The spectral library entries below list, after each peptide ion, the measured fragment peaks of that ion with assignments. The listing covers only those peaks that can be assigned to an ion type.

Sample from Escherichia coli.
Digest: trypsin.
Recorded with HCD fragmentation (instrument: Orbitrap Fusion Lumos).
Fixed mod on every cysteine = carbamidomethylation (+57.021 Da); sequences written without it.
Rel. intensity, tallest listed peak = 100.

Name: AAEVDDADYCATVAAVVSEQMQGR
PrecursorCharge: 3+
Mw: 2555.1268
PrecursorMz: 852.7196
Mz: [232.141,272.125,360.200,371.194,491.241,619.300,672.286,730.338,748.344,787.313,835.376,934.444,950.376,1033.513,1104.551,1175.588,1264.483,1282.492,1523.638]
rel: [27,20,19,11,20,25,10,54,37,11,100,91,9,36,36,31,17,11,11]
ion: ["y2+","b3+","y3+","b4+","y4+","y5+","b7+","y6-H2O+","y6+","b8+","y7+","y8+","b9+","y9+","y10+","y11+","b12-H2O+","b12+","b15+"]
ID confidence: firm